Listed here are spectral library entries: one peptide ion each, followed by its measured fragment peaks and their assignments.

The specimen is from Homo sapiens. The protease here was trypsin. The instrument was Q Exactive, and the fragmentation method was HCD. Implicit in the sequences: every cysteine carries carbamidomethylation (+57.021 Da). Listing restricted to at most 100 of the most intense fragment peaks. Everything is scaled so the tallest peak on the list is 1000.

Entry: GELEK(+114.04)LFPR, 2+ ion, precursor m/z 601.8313
	101.072|123
	102.056|185 [Imm-E]
	110.072|471
	112.088|55 [Imm-R-NH3]
	115.051|40
	120.081|792 [Imm-F]
	123.081|60
	124.040|81
	127.087|51
	129.066|69
	129.103|371
	130.065|44
	130.087|203
	131.118|44
	133.044|45
	136.076|530
	139.076|41
	141.066|196
	141.103|156
	142.087|83
	143.118|138
	147.113|272
	155.082|52
	157.134|75
	158.093|79 [y1-NH3]
	159.077|373 [a2]
	159.092|54
	159.113|53
	165.092|61
	166.061|53
	169.098|47
	169.134|52
	171.113|100
	172.133|60
	173.129|189
	175.119|596 [y1]
	183.113|85
	185.129|50
	185.165|62
	186.088|42
	186.124|42
	187.072|532 [b2]
	187.145|171
	189.160|124
	197.129|104
	199.181|168
	200.139|60
	201.124|190
	212.103|41
	213.161|47
	215.139|243 [int. EL-CO]
	219.150|43
	219.361|170
	225.124|68 [int. EL-H2O]
	227.176|85
	228.135|80
	229.119|59
	230.114|42
	235.120|87
	239.128|74
	243.134|162 [int. EL]
	249.160|140
	255.146|173 [y2-NH3]
	258.145|73
	267.150|68
	269.139|60
	271.141|53
	272.172|1000 [y2]
	286.213|166
	288.203|40
	297.156|46
	300.155|164 [b3]
	314.208|48
	315.167|45
	354.179|79 [int. EK(+114.04)-H2O]
	356.230|83 [int. K(+114.04)L]
	372.190|92 [int. EK(+114.04)]
	387.736|86 [y5^2+]
	414.742|78
	419.242|675 [y3]
	429.200|50 [b4]
	443.251|120 [y6-H2O^2+]
	451.778|104
	467.262|42 [int. LEK(+114.04)-H2O]
	480.289|61
	485.274|122 [int. LEK(+114.04)]
	489.283|51
	490.789|52
	503.298|70 [int. K(+114.04)LF]
	508.799|79 [y7^2+]
	532.326|626 [y4]
	544.809|100
	555.358|245
	583.344|77
	598.357|52 [int. LEK(+114.04)L]
	774.465|446 [y5]
	885.498|61 [y6-H2O]
	903.507|439 [y6]
	913.509|68
	1016.594|171 [y7]
ID confidence: 99%